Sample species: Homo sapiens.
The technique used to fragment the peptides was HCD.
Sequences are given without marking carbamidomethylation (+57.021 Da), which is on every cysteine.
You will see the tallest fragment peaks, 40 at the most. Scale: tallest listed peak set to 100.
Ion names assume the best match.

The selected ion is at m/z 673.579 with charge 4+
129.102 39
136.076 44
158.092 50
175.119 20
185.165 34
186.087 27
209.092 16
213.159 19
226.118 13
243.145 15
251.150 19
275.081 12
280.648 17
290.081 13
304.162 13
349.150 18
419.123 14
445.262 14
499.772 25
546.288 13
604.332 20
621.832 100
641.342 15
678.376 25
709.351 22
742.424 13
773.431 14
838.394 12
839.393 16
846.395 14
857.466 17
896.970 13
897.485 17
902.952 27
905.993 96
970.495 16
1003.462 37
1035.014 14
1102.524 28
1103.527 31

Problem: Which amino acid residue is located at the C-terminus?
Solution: Residue: arginine (R).

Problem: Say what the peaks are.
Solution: {"136.076": "imm. Y", "158.092": "a2", "175.119": "y1", "186.087": "b2", "275.081": "int. NC", "280.648": "y4++", "290.081": "int. CE", "349.150": "b3", "419.123": "int. CEE", "445.262": "y3", "499.772": "y8++", "604.332": "y15+++", "621.832": "y10++", "678.376": "y11++", "742.424": "y12++", "857.466": "y14++", "897.485": "y15-NH3++", "905.993": "y15++"}

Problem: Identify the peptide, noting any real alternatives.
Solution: NAYNCEEPTEKLPFPIIDDRNR, probability 0.99